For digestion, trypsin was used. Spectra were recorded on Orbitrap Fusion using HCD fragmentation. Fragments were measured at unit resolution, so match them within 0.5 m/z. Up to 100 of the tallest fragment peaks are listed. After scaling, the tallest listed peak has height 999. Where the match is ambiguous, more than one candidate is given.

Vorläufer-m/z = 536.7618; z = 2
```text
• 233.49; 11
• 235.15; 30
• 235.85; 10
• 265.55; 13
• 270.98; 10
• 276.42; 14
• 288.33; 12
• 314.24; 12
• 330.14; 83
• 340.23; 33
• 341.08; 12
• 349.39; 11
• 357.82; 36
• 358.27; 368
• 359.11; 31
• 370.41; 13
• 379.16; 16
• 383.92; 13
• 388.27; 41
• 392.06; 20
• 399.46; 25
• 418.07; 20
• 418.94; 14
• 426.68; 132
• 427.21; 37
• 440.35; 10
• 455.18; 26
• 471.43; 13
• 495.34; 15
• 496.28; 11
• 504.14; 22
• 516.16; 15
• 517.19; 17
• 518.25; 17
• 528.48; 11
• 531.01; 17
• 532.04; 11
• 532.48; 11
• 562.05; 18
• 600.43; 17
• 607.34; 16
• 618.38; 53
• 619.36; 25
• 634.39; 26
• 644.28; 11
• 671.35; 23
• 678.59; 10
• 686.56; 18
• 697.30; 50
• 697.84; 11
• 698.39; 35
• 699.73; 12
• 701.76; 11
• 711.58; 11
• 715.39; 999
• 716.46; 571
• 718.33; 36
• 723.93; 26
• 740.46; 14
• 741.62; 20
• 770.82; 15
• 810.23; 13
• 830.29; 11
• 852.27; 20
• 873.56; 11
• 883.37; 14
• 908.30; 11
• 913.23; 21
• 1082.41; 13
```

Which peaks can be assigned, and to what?
388.27 y4, 618.38 y6 +TE, 715.39 y7 +P, 426.68 y8 2+ +H, 455.18 b4, 697.30 y7-H2O, 340.23 b3-H2O, 330.14 a3, 427.21 a4, 358.27 y7 2+ or b3, 619.36 y6 isotope, 716.46 y7 isotope

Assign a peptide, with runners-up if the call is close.
YGHPTEAAAR (99%)